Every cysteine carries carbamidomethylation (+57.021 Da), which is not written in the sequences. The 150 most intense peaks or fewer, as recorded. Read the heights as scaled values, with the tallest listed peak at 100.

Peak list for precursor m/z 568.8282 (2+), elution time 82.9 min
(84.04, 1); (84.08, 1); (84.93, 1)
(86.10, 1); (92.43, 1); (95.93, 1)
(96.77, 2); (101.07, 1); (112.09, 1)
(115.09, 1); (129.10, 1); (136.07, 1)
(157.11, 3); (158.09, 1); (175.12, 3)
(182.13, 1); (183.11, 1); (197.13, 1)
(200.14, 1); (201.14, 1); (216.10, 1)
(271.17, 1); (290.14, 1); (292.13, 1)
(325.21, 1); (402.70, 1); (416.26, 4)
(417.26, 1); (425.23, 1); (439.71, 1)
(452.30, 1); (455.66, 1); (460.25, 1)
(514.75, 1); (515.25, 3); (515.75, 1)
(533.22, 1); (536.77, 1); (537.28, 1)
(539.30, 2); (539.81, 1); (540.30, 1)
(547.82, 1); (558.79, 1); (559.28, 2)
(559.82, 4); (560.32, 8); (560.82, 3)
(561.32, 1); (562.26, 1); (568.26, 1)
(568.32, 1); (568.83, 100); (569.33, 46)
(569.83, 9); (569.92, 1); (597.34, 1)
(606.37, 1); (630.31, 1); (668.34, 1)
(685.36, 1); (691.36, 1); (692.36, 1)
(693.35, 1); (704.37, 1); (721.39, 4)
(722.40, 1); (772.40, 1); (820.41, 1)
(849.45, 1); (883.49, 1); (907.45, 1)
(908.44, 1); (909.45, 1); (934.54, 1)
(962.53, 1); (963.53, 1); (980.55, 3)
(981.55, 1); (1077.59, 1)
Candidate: RPVVPGDQLR
ID confidence: firm, 99%
Mods: none | Mass error: -3.8 ppm | Intensity explained: 87% | Backbone bonds with an ion: 7 of 9 | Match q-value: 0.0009 | Measured neutral mass: 1135.642 Da | Residues whose order the peaks leave open: P5-G6
Annotation:
mz,ion
84.04,imm(Q-NH3)
86.10,imm(L/I)
101.07,imm(Q)
112.09,imm(R-NH3)
157.11,y(1)-H2O
158.09,y(1)-NH3
175.12,y(1)
197.13,int PV
271.17,y(2)-NH3
416.26,y(3)
417.26,y(3) 13C
425.23,b(8)(2+)
452.30,b(4)
559.82,p-H2O(2+)
560.32,p-NH3(2+)
560.82,p-NH3(2+) 13C
561.32,p-NH3(2+) 13C2
568.83,p(2+)
569.33,p(2+) 13C
569.83,p(2+) 13C2
606.37,b(6)
668.34,y(6)-NH3
685.36,y(6)
704.37,b(7)-NH3
721.39,b(7)
722.40,b(7) 13C
849.45,b(8)
883.49,y(8)
934.54,a(9)
962.53,b(9)
963.53,b(9) 13C
980.55,y(9)
981.55,y(9) 13C

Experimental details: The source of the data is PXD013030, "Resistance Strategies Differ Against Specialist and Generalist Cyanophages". The sample: organism: Synechococcus; treatment: cyanophage infection. Digestion of the proteins employed trypsin. MS instrument: Q Exactive | fragmentation: HCD.